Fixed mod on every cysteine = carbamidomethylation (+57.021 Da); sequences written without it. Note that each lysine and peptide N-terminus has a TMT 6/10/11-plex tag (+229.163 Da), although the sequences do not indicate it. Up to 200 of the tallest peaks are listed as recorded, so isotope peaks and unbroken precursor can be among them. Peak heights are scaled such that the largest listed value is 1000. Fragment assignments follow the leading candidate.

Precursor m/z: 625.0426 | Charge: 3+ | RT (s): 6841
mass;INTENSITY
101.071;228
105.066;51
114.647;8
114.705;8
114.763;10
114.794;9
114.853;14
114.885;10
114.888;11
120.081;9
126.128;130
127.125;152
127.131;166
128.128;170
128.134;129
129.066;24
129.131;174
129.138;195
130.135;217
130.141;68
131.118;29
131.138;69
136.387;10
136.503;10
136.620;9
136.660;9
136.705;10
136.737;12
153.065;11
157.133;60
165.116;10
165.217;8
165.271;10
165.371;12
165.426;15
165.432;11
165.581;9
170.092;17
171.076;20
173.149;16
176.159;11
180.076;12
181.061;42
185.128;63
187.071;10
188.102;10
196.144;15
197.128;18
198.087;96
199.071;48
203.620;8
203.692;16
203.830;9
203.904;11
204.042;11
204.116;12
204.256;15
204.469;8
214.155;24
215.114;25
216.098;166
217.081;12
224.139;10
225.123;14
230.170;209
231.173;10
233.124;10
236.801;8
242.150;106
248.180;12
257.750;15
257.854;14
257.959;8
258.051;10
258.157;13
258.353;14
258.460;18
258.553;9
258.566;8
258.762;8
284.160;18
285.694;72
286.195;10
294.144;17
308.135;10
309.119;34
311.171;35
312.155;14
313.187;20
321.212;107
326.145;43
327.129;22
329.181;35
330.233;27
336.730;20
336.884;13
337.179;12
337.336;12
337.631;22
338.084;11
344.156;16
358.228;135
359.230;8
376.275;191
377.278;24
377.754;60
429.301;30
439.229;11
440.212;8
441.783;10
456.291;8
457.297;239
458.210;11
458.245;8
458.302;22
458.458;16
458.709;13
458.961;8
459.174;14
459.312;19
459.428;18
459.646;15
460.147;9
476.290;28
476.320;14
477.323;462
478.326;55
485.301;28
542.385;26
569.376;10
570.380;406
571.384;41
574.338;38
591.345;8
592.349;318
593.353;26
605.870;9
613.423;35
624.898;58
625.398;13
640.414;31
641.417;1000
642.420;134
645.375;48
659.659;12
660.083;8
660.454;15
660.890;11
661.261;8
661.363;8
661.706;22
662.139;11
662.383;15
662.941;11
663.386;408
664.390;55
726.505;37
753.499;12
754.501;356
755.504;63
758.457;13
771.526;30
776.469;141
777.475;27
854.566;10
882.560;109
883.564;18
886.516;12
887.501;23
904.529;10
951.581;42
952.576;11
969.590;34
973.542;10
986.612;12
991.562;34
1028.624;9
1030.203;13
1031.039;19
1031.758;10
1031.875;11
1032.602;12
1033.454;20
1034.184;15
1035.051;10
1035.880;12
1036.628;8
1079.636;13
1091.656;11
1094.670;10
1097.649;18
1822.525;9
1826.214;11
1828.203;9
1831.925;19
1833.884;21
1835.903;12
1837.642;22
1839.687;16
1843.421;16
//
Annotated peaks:
376.275,y1 +K
477.323,y2 +T
592.349,y3 +D
663.386,y4 +A
776.469,y5 +L
904.529,y6 +Q
991.562,y7 +S
358.228,b1 +Q
457.297,b2 +V
570.380,b3 +L
641.417,b4 +A
754.501,b5 +L
882.560,b6 +Q
969.590,b7 +S
1097.649,b8 +Q
459.312,y2-H2O
574.338,y3-H2O
645.375,y4-H2O
886.516,y6-H2O
887.501,y6-NH3
973.542,y7-H2O
951.581,b7-H2O
1079.636,b8-H2O
330.233,a1
429.301,a2
542.385,a3
613.423,a4
726.505,a5
854.566,a6
157.133,int. LA-CO
185.128,int. LA
187.071,int. AD
188.102,int. QS-CO
198.087,int. QS-H2O
199.071,int. DT-H2O
214.155,int. LQ-CO
216.098,int. QS
217.081,int. DT
242.150,int. LQ
311.171,int. LQS-H2O
313.187,int. ALQ
326.145,int. QSQ-H2O
329.181,int. LQS
344.156,int. QSQ
101.071,immonium Q
230.170,whole tag
126.128,reporter ion
127.125,reporter ion
127.131,reporter ion
128.128,reporter ion
128.134,reporter ion
129.131,reporter ion
129.138,reporter ion
130.135,reporter ion
130.141,reporter ion
131.138,reporter ion
231.173,whole tag iso1
359.230,b1 iso1
377.278,y1 iso1
458.302,b2 iso1
478.326,y2 iso1
571.384,b3 iso1
593.353,y3 iso1
642.420,b4 iso1
664.390,y4 iso1
755.504,b5 iso1
777.475,y5 iso1
883.564,b6 iso1
Top candidate: QVLALQSQLADTK
P(correct): 0.99
Modifications: only the fixed ones | Elemental formula: C77[13C]8H147N19[15N]2O25 | Calculated monoisotopic mass: 1872.1086 Da | Error: -1.4 ppm | Cleavages seen: 12 of 12 | Protein: Myosin-10 (Myh10, Q61879) | Organism: Mus musculus | Observed mass: 1872.106 Da | Order not shown by the fragments: none

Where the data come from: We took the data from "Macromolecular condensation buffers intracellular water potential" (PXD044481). The sample is from Mus musculus. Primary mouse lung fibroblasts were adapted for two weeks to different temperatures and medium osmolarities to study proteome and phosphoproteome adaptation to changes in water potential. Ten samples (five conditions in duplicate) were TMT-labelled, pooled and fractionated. Recorded for this sample: material: primary lung fibroblasts; tmt channels: control, hypoosmotic, hyperosmotic, low temperature, high temperature (duplicates) mixed in one run. Protease: trypsin. MS2 spectra: HCD, acquired on Q Exactive.